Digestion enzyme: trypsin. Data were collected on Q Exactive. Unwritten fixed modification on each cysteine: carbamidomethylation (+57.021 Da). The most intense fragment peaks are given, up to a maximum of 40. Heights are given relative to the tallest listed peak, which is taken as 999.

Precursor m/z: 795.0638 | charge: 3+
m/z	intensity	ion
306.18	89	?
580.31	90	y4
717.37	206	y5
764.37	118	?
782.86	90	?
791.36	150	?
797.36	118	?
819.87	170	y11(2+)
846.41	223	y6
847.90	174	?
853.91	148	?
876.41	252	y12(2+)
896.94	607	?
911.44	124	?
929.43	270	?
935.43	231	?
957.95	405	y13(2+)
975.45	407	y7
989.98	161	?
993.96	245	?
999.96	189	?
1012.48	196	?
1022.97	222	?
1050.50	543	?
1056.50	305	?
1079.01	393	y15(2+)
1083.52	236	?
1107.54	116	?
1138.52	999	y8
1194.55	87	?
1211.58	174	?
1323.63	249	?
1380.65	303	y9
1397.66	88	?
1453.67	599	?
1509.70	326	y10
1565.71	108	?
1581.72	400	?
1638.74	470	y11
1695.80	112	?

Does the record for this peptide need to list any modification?
Yes, it has glutarylation on K9.

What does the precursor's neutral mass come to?
Evaluating 3 × (m/z − 1.00728) gives 2382.170 Da.

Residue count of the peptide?
Its length is 17 residues.

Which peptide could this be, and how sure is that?
1) LLLEYLEEK[+114.0317]YEEHLYER, probability 90%